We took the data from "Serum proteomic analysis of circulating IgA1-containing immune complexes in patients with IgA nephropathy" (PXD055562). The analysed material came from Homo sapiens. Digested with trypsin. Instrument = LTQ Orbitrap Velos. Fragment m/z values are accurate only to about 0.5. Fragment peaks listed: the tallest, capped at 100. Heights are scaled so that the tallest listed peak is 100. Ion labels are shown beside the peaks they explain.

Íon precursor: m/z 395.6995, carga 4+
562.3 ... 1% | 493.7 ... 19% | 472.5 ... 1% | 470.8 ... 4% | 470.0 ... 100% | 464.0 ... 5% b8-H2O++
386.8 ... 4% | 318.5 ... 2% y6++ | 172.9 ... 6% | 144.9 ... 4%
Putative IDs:
* EVEVDRSETSTSLK, 0.60